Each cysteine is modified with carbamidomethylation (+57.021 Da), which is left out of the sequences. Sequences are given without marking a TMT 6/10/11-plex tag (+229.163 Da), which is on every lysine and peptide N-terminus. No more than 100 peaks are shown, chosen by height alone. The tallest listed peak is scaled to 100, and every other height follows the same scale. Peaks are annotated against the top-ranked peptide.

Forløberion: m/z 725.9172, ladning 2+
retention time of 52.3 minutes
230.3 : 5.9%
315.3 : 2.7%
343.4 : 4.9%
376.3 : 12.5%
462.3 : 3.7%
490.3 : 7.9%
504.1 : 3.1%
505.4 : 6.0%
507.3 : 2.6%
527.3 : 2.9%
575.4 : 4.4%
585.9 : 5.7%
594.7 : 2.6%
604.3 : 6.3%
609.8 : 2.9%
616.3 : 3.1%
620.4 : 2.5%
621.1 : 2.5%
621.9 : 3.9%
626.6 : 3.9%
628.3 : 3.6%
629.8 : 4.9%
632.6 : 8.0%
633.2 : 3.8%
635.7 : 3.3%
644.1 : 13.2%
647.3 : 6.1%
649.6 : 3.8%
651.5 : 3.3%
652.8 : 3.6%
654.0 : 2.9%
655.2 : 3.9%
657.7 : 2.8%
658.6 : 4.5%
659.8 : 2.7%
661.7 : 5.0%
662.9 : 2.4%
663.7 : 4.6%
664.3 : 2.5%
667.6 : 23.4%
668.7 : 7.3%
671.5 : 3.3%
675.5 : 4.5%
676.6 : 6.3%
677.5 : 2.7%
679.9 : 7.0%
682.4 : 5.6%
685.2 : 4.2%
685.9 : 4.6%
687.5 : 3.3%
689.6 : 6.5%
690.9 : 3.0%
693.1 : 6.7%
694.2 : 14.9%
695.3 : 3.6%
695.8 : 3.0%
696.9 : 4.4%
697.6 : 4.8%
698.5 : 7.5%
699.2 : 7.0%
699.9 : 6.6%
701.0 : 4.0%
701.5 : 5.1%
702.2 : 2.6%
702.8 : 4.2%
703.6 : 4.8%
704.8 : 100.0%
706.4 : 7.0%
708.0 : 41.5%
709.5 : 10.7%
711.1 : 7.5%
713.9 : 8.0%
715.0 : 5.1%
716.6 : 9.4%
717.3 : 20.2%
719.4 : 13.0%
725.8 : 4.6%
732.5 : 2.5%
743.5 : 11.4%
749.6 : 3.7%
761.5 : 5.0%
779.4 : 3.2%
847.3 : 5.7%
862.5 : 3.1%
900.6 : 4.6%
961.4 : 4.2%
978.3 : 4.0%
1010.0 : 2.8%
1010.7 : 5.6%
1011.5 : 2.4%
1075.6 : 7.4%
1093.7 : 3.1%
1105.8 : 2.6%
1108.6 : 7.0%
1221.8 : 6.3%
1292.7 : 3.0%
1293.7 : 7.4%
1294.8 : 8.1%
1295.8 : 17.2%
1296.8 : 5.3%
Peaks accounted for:
376.3 → y1 +K
505.4 → y2 +E
732.5 → y4 +VQ
1108.6 → y7 +FND
343.4 → b1 +L
490.3 → b2 +F
604.3 → b3 +N
719.4 → b4 +D
1075.6 → b7 +VQE
701.5 → b4-H2O
315.3 → a1
462.3 → a2
716.6 → prec-H2O++
Rank 1: LFNDVQEK
Chance of being right: 99%
Modifications: only the fixed ones; Formula: C60[13C]8H109N13[15N]2O19; Mass error: -2.4 ppm; Cleavages seen: 6 of 7; Protein match: RNA cytidine acetyltransferase (Nat10, Q8K224); Residues: 905-912; Organism: Mus musculus; Observed mass: 1449.820 Da

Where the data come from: The sample was taken from Mus musculus. Sample conditions: strain: embryonic stem cells; material: cells; extract: CAPTURE2.0 biotin pull-down (biotinylated dCas9 with MIR-targeting sgRNAs). The digestion used trypsin. Instrument and fragmentation method: Orbitrap Eclipse, CID. Fragment masses are of low resolution, good to about 0.5 m/z.